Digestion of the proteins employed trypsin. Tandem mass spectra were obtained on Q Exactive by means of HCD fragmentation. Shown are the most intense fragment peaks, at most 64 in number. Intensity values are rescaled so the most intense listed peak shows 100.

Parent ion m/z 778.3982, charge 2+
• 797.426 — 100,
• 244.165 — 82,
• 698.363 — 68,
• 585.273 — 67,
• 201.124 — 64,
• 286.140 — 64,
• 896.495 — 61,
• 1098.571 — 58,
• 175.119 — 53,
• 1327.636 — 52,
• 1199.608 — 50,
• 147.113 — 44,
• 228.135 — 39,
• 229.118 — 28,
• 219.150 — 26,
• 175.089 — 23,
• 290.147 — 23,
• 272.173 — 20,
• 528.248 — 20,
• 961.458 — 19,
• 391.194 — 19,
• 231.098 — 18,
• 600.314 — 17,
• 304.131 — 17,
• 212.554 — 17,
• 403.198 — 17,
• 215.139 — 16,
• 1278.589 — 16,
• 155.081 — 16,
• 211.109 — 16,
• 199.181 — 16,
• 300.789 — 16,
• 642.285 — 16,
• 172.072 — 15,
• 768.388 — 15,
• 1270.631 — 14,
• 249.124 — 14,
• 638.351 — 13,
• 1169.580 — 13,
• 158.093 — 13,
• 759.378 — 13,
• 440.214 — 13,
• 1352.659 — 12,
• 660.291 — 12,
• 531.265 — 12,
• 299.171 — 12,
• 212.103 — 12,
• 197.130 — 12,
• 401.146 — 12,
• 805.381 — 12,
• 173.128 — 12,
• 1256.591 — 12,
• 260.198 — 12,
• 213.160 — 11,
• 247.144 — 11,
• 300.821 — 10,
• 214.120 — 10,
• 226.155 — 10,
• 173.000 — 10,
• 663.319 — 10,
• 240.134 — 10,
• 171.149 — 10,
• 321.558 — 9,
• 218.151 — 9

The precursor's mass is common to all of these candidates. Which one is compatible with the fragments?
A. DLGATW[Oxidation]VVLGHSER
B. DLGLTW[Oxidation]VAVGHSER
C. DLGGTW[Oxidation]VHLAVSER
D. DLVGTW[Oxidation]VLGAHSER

Answer: A

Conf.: probable
Assignments:
* 175.12 = y1
* 391.19 = y3
* 528.25 = y4
* 585.27 = y5
* 698.36 = y6
* 797.43 = y7
* 896.50 = y8
* 1098.57 = y9
* 1199.61 = y10
* 600.31 = y10^2
* 229.12 = b2
* 286.14 = b3
* 660.29 = b6
* 759.38 = b7
* 158.09 = y1-NH3
* 211.11 = b2-H2O
* 440.21 = b5-H2O
* 642.29 = b6-H2O
* 201.12 = a2
* 213.16 = internal VL
* 304.13 = internal TW[Oxidation]
* 403.20 = internal TW[Oxidation]V